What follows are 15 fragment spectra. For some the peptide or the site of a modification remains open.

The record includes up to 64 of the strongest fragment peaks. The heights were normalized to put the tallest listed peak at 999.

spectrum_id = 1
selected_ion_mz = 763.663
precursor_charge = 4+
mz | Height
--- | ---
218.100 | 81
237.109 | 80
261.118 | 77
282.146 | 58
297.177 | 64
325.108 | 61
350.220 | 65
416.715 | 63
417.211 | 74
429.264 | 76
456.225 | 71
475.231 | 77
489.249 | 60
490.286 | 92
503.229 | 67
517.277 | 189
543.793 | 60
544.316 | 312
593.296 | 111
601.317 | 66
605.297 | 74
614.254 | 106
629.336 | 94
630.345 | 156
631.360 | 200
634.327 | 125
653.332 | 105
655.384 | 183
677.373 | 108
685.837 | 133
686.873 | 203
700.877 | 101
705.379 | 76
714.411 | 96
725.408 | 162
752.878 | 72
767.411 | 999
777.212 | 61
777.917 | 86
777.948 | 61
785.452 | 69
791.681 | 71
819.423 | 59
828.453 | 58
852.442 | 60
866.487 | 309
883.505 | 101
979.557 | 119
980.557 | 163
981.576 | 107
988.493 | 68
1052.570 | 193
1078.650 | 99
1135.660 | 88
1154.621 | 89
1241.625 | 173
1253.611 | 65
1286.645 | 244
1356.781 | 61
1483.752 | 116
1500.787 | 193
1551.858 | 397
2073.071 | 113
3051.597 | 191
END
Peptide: RELQKPDGFQSLTPTFAGVLVHIDNLR
P(correct): 0.90
Modified residues: none
Chemical formula: C137H219N39O40
Theoretical neutral mass: 3050.6302 Da
Protein: GDH/6PGL endoplasmic bifunctional protein (H6pd, Q8CFX1)
Observed mass: 3050.623 Da
Assigned peaks: 767.411 y6, 1551.858 y14, 866.487 y7, 1286.645 b11, 1500.787 b13, 517.277 y4, 655.384 b5, 630.345 y5, 979.557 y8, 1483.752 b13-NH3, 2073.071 b19, 677.373 y12^2, 883.505 y16^2, 1078.650 y9, 490.286 y8^2, 1135.660 y10, 417.211 int(PTFA), 350.220 int(LVH)

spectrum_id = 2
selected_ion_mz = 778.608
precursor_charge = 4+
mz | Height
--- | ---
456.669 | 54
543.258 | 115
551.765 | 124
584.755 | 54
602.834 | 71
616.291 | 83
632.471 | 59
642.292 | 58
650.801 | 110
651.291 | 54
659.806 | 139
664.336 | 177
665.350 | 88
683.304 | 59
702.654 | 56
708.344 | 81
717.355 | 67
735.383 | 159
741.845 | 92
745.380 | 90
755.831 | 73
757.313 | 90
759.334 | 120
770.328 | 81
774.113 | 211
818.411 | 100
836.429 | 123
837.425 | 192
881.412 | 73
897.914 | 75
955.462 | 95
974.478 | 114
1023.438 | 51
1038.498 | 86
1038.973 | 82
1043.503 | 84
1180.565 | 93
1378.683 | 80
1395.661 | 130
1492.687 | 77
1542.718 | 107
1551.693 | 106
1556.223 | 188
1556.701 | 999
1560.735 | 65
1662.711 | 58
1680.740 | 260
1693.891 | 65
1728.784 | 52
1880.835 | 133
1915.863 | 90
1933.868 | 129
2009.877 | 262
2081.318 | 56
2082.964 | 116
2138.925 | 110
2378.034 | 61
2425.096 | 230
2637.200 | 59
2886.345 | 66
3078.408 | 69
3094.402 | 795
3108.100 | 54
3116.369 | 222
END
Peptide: EPERPVQHEESIEGEADHSGYAGEVGFR
P(correct): 0.90
Modified residues: none
Chemical formula: C132H195N39O49
Theoretical neutral mass: 3110.3966 Da
Protein: Ubiquitin recognition factor in ER-associated degradation protein 1 (Ufd1, P70362)
Observed mass: 3110.403 Da
Assigned peaks: 2009.877 y19, 1680.740 y16, 774.113 p-H2O^4, 664.336 y6, 735.383 y7, 659.806 b11^2, 1880.835 y18, 551.765 b9^2, 836.429 b7, 759.334 y21^3, 543.258 b9-NH3^2, 2138.925 y20, 650.801 b11-H2O^2, 1542.718 b13-H2O, 1551.693 y15, 818.411 b7-H2O, 955.462 y9, 1915.863 b17-NH3, 616.291 b10^2, 881.412 y8-NH3, 717.355 y7-H2O, 1560.735 b13, 683.304 y13^2, 1662.711 y16-H2O, 651.291 b11-NH3^2, 1728.784 b15-H2O

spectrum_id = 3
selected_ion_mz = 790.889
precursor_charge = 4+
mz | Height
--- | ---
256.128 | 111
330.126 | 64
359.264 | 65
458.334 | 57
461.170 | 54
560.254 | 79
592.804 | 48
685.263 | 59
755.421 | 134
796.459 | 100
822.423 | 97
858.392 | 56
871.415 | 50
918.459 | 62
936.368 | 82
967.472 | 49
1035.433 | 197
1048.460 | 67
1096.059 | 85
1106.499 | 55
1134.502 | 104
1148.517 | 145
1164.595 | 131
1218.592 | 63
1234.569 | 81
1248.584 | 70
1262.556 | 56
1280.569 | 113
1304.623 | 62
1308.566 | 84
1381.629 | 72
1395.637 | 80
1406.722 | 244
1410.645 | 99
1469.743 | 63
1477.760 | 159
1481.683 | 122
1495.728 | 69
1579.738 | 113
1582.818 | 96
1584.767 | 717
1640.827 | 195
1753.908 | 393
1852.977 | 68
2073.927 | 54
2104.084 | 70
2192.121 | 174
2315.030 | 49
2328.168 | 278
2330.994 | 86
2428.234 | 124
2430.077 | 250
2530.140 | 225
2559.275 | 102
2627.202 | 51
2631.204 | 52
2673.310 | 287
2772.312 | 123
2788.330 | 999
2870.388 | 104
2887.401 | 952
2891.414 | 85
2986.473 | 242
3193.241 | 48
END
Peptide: SSVVDDMVHSNHVLYAPGERPDHC(cam)VVIK
P(correct): 0.99
Modified residues: carbamidomethylation on C24
Chemical formula: C136H214N40O43S2
Theoretical neutral mass: 3159.5230 Da
Protein: Inositol-3-phosphate synthase 1 (Isyna1, Q9JHU9)
Observed mass: 3159.527 Da
Assigned peaks: 2788.330 y24, 2887.401 y25, 1753.908 y15, 2673.310 y23, 2328.168 y20, 1406.722 y12, 2986.473 y26, 1640.827 y14, 1477.760 y13, 755.421 y6, 1164.595 y20^2, 1280.569 a12, 256.128 b3-H2O, 2870.388 y25-NH3, 1096.059 y19^2, 1308.566 b12, 2104.084 y18, 1852.977 y16, 359.264 y3, 458.334 y4, 461.170 int(VDDM)

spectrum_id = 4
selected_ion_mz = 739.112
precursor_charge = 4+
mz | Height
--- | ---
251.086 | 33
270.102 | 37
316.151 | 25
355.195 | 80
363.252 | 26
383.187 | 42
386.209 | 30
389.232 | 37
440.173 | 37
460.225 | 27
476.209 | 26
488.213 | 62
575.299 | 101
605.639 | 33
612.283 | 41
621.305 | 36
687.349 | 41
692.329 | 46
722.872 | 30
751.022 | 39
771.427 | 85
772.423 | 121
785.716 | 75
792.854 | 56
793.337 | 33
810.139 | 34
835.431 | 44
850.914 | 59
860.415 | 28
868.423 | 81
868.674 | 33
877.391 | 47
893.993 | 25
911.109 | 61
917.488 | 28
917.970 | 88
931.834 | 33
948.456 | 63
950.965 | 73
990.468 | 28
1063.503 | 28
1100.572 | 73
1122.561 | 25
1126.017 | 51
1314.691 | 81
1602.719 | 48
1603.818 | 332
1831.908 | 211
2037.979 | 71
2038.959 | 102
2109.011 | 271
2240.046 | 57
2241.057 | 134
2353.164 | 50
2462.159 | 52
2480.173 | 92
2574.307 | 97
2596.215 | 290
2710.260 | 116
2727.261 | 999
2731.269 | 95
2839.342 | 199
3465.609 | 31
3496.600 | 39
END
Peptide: LLMDQLMAHEAQEEAYREEQLIHR
P(correct): 0.90
Modified residues: none
Chemical formula: C126H201N37O41S2
Theoretical neutral mass: 2952.4222 Da
Protein: Sperm flagellar protein 2 (Spef2, Q8C9J3)
Observed mass: 2952.419 Da
Assigned peaks: 2727.261 y22, 2596.215 y21, 2109.011 y17, 2241.057 y18+i, 2710.260 y22-NH3, 1314.691 y10, 950.965 y15^2, 2037.979 y16, 850.914 y13^2, 2240.046 y18, 2353.164 y19

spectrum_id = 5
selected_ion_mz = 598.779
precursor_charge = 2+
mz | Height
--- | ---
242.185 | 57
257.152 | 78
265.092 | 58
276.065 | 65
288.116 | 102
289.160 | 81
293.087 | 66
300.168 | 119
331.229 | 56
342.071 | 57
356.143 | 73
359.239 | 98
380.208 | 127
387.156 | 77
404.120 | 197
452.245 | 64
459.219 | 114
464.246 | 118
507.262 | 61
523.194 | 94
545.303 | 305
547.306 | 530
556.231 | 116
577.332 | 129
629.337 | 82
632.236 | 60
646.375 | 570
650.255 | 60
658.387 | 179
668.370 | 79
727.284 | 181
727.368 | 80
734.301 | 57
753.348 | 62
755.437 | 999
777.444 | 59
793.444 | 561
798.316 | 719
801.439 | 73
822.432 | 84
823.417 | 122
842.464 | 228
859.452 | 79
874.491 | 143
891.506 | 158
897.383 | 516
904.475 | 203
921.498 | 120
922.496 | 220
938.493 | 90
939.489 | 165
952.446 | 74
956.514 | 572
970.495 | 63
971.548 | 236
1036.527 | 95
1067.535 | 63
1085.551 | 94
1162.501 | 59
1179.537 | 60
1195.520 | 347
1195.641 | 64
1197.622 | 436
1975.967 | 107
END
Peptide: C(cam)DQFVTDALK
P(correct): 0.99
Modified residues: carbamidomethylation on C1
Chemical formula: C51H81N13O18S
Theoretical neutral mass: 1195.5543 Da
Protein: Izumo sperm-egg fusion protein 1 (Izumo1, Q9D9J7)
Observed mass: 1195.543 Da
Assigned peaks: 646.375 y6, 793.444 y7, 547.306 y5, 904.475 y8-NH3, 404.120 b3, 921.498 y8, 288.116 int(TDA), 1036.527 y9, 276.065 b2, 452.245 y8-H2O^2, 650.255 b5, 242.185 y2-H2O, 331.229 y3

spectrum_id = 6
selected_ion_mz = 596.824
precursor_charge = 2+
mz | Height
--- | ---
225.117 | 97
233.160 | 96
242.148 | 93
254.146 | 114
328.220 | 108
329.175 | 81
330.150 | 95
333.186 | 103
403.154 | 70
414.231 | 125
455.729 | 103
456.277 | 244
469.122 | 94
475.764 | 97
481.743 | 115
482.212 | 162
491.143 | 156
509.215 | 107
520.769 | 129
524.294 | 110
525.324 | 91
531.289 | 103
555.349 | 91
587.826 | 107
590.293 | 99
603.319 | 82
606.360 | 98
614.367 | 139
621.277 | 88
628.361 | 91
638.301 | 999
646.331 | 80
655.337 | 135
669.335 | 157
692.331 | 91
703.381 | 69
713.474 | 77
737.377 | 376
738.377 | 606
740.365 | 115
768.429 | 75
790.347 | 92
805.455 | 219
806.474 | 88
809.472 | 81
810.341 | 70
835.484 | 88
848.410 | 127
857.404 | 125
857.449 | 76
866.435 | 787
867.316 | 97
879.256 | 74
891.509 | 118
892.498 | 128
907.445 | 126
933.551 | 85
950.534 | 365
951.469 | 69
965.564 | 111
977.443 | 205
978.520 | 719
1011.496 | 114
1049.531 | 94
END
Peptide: TLLQVVGFC(cam)R
P(correct): 0.99
Modified residues: carbamidomethylation on C9
Chemical formula: C53H89N15O14S
Theoretical neutral mass: 1191.6434 Da
Protein: Cilia- and flagella-associated protein 65 (Cfap65, Q3V0B4)
Observed mass: 1191.633 Da
Assigned peaks: 638.301 y5, 978.520 y8, 737.377 y6, 456.277 b4, 482.212 y3, 848.410 y7-NH3, 328.220 b3, 587.826 p-H2O^2, 555.349 b5, 621.277 y5-NH3

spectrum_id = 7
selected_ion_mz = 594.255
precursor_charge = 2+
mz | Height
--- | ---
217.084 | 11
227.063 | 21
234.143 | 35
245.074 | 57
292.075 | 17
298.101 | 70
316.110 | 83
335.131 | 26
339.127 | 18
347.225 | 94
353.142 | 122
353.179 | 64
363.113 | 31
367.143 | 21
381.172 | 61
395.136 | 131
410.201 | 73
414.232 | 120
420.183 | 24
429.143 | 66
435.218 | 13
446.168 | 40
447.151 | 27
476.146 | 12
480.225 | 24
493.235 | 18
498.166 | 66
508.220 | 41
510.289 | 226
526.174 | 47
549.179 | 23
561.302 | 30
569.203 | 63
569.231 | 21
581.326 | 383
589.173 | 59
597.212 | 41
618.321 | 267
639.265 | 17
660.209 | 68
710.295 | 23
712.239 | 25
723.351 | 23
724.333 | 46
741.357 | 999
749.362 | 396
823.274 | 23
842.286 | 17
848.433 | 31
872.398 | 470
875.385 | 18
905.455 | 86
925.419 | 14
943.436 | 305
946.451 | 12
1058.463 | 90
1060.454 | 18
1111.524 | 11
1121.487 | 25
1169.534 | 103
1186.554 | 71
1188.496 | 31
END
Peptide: EDAMC(cam)AYISK
P(correct): 0.99
Modified residues: carbamidomethylation on C5
Chemical formula: C49H78N12O18S2
Theoretical neutral mass: 1186.4998 Da
Protein: Acyl-CoA-binding domain-containing protein 7 (Acbd7, Q9D258)
Observed mass: 1186.495 Da
Assigned peaks: 741.357 y6, 872.398 y7, 581.326 y5, 943.436 y8, 510.289 y4, 395.136 int(C(cam)AY), 347.225 y3, 1058.463 y9, 316.110 b3, 298.101 b3-H2O, 660.209 b6-H2O, 429.143 b4-H2O, 589.173 b5-H2O, 245.074 b2, 526.174 int(MC(cam)AY), 724.333 y6-NH3, 508.220 int(C(cam)AYI), 234.143 y2, 363.113 int(AMC(cam)), 447.151 b4, 723.351 y6-H2O, 823.274 b7-H2O, 227.063 b2-H2O, 292.075 int(MC(cam)), 925.419 y8-H2O, 435.218 int(AYIS), 217.084 a2

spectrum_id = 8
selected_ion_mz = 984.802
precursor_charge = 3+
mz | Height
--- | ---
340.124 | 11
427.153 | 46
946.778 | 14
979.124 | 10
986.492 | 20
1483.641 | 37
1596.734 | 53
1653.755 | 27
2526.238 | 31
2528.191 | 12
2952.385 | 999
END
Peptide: DSHSPEGSTATYHLLGPQEEGEGVLDVK
P(correct): 0.60
Also possible: none of these, 0.40
Observed mass: 2951.384 Da
Assigned peaks: 2952.385 p, 1596.734 b15, 427.153 b4, 1483.641 b14, 2526.238 y24, 1653.755 b16, 340.124 b3, 979.124 p-NH3^3

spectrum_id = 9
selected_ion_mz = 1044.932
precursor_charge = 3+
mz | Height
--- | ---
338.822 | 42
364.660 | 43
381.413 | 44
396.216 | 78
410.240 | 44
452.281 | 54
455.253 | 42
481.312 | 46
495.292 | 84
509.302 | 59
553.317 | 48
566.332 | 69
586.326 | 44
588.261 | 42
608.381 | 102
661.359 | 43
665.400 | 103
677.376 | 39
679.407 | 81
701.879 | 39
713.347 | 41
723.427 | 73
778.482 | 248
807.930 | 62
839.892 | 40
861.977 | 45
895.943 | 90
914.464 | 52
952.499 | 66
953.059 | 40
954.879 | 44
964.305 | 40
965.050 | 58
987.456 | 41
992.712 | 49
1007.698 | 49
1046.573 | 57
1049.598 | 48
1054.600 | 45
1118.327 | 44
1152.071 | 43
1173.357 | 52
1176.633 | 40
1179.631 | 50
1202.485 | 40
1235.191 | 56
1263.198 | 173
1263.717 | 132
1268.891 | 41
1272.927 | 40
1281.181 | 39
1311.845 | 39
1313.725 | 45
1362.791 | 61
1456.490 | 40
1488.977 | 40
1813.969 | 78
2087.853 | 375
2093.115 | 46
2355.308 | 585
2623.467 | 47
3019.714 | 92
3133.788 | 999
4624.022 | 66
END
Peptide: LPAGAVVGIPAIFLGGPVTNIEHSVIIHGQR
P(correct): 0.90
Modified residues: none
Chemical formula: C144H234N40O38
Theoretical neutral mass: 3131.7608 Da
Protein: Transmembrane protein 177 (Tmem177, Q8BPE4)
Observed mass: 3131.774 Da
Assigned peaks: 2355.308 y22, 778.482 b9, 1263.198 y24^2, 665.400 b8, 608.381 b7, 3019.714 y30, 495.292 int(PAGAVV), 1813.969 y17, 723.427 y6, 509.302 b6, 1046.573 y9, 481.312 a6, 410.240 b5, 701.879 y12^2

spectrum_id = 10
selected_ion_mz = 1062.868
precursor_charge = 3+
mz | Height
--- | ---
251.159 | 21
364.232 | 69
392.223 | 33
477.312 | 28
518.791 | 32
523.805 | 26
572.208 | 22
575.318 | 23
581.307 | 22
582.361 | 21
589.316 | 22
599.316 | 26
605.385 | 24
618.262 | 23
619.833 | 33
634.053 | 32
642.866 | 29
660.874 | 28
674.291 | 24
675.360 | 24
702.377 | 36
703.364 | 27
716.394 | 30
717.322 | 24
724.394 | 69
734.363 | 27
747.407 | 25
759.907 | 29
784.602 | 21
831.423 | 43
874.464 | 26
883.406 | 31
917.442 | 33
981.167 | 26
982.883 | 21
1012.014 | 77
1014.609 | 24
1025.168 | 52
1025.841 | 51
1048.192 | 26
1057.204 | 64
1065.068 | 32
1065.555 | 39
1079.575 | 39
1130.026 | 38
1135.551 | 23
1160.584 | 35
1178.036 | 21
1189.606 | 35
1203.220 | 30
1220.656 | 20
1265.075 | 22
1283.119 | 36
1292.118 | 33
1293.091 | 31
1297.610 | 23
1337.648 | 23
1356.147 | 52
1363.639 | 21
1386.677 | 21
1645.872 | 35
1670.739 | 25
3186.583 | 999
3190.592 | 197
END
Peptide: IHLIQQVDMAAQVASGMAYLESQNYIHR
P(correct): 0.90
Modified residues: none
Chemical formula: C139H220N40O42S2
Theoretical neutral mass: 3185.5750 Da
Observed mass: 3185.582 Da
Assigned peaks: 3186.583 p, 724.394 b13^2, 364.232 b3, 1057.204 p-NH3^3, 1025.168 y27^3, 702.377 y5, 1283.119 y23-NH3^2, 917.442 y7, 759.907 b14^2, 477.312 b4, 605.385 b5, 575.318 b10^2, 1135.551 b21^2, 1178.036 y21^2, 1220.656 b11

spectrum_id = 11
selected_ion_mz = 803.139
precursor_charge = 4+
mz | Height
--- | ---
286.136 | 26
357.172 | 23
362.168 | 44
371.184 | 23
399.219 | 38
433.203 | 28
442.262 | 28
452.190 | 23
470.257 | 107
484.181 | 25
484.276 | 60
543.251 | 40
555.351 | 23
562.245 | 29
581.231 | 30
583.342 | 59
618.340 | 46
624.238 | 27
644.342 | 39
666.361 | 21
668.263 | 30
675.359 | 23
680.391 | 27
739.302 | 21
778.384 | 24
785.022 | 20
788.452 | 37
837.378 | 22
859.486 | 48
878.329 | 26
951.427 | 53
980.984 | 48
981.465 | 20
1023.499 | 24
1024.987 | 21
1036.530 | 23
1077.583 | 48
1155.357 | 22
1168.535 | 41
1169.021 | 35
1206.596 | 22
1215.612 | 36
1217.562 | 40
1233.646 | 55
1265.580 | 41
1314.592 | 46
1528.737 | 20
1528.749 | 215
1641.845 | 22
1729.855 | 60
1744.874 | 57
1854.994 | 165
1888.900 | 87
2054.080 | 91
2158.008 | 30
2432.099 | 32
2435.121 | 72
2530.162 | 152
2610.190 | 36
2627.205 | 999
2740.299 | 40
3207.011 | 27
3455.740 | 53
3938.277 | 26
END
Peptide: AIVDALPPPC(cam)ESAC(cam)SLPTDVDKWFHQQK
P(correct): 0.90
Modified residues: carbamidomethylation on C10 and carbamidomethylation on C14
Chemical formula: C142H217N37O44S2
Theoretical neutral mass: 3208.5322 Da
Protein: Inorganic pyrophosphatase (Ppa1, Q9D819)
Observed mass: 3208.527 Da
Assigned peaks: 2627.205 y22, 1528.749 y12, 2530.162 y21, 470.257 b5, 1888.900 y15, 583.342 b6, 1168.535 y19^2, 1265.580 y21^2, 2740.299 y23, 399.219 b4, 2610.190 y22-NH3, 1215.612 y9, 2158.008 y18-H2O, 680.391 b7, 555.351 a6, 1641.845 y13

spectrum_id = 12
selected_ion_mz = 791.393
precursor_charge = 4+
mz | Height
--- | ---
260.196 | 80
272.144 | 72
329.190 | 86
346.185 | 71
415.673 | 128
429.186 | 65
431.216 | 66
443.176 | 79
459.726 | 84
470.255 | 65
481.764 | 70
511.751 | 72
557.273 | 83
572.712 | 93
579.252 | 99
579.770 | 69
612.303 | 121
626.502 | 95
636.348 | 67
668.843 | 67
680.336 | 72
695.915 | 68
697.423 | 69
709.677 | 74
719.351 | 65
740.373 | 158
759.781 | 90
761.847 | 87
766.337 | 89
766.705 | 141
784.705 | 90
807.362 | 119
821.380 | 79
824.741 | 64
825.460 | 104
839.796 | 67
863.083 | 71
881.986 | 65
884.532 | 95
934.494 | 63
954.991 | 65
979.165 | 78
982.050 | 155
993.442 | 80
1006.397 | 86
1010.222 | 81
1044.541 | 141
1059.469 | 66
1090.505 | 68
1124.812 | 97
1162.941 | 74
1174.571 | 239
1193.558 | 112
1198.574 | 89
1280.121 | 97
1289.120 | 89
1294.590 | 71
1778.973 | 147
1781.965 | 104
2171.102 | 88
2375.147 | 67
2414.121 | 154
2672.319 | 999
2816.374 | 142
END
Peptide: DIVYPNIEESHWLSSLESTHWLEHIK
P(correct): 0.60
Also possible: none of these, 0.40
Observed mass: 3161.543 Da
Assigned peaks: 2672.319 y22, 1174.571 y19^2, 740.373 y12^2, 825.460 y6, 260.196 y2, 481.764 y7^2, 431.216 int(LEST)

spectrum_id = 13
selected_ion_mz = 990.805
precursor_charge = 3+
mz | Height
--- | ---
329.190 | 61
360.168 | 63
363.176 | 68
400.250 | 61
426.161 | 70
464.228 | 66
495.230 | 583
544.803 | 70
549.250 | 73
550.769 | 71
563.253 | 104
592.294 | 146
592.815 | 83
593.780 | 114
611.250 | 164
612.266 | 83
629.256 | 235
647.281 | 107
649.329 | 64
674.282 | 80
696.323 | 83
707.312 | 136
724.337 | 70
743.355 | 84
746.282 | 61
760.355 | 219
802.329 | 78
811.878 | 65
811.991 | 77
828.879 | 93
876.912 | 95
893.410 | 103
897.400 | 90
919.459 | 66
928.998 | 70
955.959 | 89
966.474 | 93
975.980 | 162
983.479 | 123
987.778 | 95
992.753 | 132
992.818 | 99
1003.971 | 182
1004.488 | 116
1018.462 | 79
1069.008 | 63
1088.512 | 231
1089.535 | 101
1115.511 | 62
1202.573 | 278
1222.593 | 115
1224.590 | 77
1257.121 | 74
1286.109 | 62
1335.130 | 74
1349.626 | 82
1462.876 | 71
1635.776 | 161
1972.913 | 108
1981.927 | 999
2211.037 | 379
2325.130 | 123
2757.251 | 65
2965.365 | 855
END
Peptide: ASNWSTIGFGQGQGYTINVPWNQTGMR
P(correct): 0.90
Modified residues: none
Chemical formula: C131H192N38O40S
Theoretical neutral mass: 2969.3879 Da
Protein: Protein deacetylase HDAC6 (Hdac6, Q9Z2V5)
Observed mass: 2969.393 Da
Assigned peaks: 1981.927 b19, 495.230 y8^2, 2211.037 y20, 1202.573 y10, 629.256 b6-H2O, 1088.512 y9, 760.355 b7, 1003.971 y18^2, 592.294 y5, 647.281 b6, 966.474 y17-H2O^2, 1349.626 y24^2, 363.176 y3, 464.228 y4, 649.329 y11-H2O^2, 1069.008 y19-NH3^2

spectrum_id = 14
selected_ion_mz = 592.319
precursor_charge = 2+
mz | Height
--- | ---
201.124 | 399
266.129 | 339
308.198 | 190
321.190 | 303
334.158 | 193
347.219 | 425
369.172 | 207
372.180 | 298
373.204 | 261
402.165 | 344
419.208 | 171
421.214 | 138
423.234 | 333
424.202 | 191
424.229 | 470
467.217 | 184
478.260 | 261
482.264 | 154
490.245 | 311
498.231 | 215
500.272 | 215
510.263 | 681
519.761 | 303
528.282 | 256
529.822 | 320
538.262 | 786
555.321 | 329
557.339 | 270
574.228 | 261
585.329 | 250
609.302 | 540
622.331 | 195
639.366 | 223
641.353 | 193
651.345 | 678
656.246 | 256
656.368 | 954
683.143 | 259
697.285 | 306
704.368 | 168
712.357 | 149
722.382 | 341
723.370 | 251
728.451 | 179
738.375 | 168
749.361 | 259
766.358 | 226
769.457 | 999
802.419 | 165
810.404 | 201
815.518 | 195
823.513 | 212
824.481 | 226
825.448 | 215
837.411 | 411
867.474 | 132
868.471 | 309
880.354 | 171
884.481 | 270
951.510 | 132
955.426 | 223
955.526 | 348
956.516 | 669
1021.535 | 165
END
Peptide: EVADITHALSK
P(correct): 0.99
Modified residues: none
Chemical formula: C51H86N14O18
Theoretical neutral mass: 1182.6245 Da
Protein: Rab3 GTPase-activating protein catalytic subunit (Rab3gap1, Q80UJ7)
Observed mass: 1182.623 Da
Assigned peaks: 769.457 y7, 656.368 y6, 510.263 b5-H2O, 837.411 b8, 201.124 a2, 955.526 y9, 423.234 int(ITHA), 555.321 y5, 884.481 y8, 478.260 y9^2, 766.358 b7, 419.208 b8^2, 738.375 a7, 867.474 y8-NH3

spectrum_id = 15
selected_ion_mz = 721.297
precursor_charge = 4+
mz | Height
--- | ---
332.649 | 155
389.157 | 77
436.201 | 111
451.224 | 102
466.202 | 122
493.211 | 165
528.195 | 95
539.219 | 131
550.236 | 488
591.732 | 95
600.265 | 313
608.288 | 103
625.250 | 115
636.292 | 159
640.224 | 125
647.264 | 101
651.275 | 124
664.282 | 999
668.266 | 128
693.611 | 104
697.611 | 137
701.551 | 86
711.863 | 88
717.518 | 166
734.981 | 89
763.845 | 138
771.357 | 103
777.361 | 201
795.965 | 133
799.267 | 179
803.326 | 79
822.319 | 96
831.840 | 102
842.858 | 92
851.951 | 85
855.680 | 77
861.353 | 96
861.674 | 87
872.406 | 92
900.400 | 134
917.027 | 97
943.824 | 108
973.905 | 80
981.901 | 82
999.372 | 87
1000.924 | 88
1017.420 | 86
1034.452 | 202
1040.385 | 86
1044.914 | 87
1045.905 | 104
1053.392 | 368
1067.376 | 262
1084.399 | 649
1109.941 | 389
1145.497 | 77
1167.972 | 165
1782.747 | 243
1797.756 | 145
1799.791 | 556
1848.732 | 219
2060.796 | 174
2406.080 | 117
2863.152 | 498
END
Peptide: GDLC(cam)EHEENPC(cam)QLHEPC(cam)LNGGTC(cam)R
P(correct): 0.90
Modified residues: carbamidomethylation on C4, carbamidomethylation on C11, carbamidomethylation on C17 and carbamidomethylation on C23
Chemical formula: C113H176N38O43S4
Theoretical neutral mass: 2881.1636 Da
Protein: Basement membrane-specific heparan sulfate proteoglycan core protein (Hspg2, Q05793)
Observed mass: 2881.159 Da
Assigned peaks: 664.282 y6, 1084.399 b9, 550.236 y5, 1109.941 b18^2, 1053.392 b17^2, 600.265 y15^3, 1067.376 b9-NH3, 1848.732 b15, 1034.452 y9, 777.361 y7, 493.211 y4, 636.292 int(PC(cam)QLH), 332.649 y6^2, 436.201 y3, 771.357 y13^2, 647.264 y6-NH3, 842.858 y14-NH3^2, 1044.914 b17-NH3^2, 1017.420 y9-NH3, 1145.497 y10-H2O

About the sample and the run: Sampled organism(s): Mus musculus. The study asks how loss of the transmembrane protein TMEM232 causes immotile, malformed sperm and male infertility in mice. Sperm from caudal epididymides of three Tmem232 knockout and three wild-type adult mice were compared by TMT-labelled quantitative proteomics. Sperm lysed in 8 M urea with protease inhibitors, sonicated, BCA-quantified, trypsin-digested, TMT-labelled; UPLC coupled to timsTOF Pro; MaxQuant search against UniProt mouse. Peptides were generated by digestion with trypsin. The instrument in this experiment was timsTOF Pro. Charge deconvolution was applied to those fragments whose charge was readable.